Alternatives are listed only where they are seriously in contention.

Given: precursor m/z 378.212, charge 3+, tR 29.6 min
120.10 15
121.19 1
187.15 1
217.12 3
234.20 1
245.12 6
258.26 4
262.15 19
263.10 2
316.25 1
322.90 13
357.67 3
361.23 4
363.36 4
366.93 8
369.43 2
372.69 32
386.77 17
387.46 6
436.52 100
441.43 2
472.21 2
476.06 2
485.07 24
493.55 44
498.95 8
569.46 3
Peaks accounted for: Imm-F (120.10) | b2 (262.15) | y5^2 (322.90) | b3 (361.23) | y6^2 (386.77) | y7^2 (436.52) | y8^2 (493.55)
Top candidate: FNVQELARR - confident, 99%
Mods: none; Theoretical neutral mass: 1131.6149 Da; Intensity explained: 65%; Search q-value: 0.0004; Observed mass: 1131.614 Da; Stretches of unproven order: E5-R9

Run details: Sample conditions: run type: standard; material: synthetic tryptic peptide pool. How were the spectra acquired? On Orbitrap Fusion ETD, using CID. Fragment masses are of low resolution, good to about 0.5 m/z. Material: synthetic peptides.